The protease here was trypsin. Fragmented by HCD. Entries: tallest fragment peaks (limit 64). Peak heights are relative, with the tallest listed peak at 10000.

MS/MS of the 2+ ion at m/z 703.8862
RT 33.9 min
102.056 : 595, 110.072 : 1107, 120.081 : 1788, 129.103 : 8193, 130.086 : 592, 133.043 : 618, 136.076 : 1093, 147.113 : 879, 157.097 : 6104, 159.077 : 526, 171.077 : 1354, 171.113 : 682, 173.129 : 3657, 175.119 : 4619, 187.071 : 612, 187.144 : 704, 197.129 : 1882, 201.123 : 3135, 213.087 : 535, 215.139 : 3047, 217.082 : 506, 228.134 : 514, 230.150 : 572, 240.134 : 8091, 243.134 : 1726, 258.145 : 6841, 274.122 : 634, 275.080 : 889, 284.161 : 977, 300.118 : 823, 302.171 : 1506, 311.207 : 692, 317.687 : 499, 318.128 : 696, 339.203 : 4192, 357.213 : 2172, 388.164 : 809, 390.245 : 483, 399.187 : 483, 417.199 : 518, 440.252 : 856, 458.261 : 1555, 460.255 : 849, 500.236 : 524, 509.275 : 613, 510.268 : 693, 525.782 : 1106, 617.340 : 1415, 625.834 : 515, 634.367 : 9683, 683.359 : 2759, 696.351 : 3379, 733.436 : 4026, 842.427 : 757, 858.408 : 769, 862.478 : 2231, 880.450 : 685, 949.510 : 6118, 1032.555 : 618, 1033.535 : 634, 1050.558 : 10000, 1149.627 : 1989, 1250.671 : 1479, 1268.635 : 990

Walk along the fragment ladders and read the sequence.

The precursor's neutral mass is 1405.758 Da, given m/z 703.8862 and charge 2+.

y ions: C-terminus first, starting mass water plus a proton (19.018):
y1 175.119: +156.101 = R
y3 390.245: +215.126 = possibly K + S
y5 634.367: +244.122 = possibly F + P, or L/I + M
y6 733.436: +99.069 = V
y7 862.478: +129.042 = E
y8 949.510: +87.032 = S
y9 1050.558: +101.048 = T
y10 1149.627: +99.069 = V
y11 1250.671: +101.044 = T
From: last y ion; to: whole peptide (MH+); difference: 156.09 = possibly R, or G + V

b series read N-terminus first; origin at a proton (1.007):
b? 157.097: +156.090 = possibly R, or G + V
b? 258.145: +101.048 = T
b? 357.213: +99.068 = V
b? 458.261: +101.048 = T

Reading, N- to C-terminus: <156.090>TVTSEV<244.122><215.126>R (unresolved stretches are given as masses).

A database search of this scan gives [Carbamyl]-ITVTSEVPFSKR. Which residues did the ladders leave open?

Gap 156.090 -> [Carbamyl]-I (156.090)
Gap 244.122 -> PF (244.121)
Gap 215.126 -> SK (215.127)
Peptide mass: 1405.757 Da (calculated).

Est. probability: 0.99
Peak labels:
* 1050.558 = y9
* 634.367 = y5
* 129.103 = a1
* 240.134 = b2-H2O
* 258.145 = b2
* 949.510 = y8
* 157.097 = b1
* 175.119 = y1
* 339.203 = b3-H2O
* 733.436 = y6
* 173.129 = internal TV-CO
* 201.123 = internal TV
* 862.478 = y7
* 357.213 = b3
* 1149.627 = y10
* 197.129 = internal VP
* 120.081 = imm(F)
* 458.261 = b4
* 302.171 = internal TVT
* 1250.671 = y11
* 617.340 = y5-NH3
* 525.782 = y9(2+)
* 284.161 = internal TVT-H2O
* 440.252 = b4-H2O
* 460.255 = internal PFSK
* 300.118 = internal TSE-H2O
* 318.128 = internal TSE
* 1033.535 = y9-NH3
* 1032.555 = y9-H2O
* 102.056 = imm(E)
* 230.150 = a2
* 417.199 = internal VTSE
* 217.082 = internal SE
* 390.245 = y3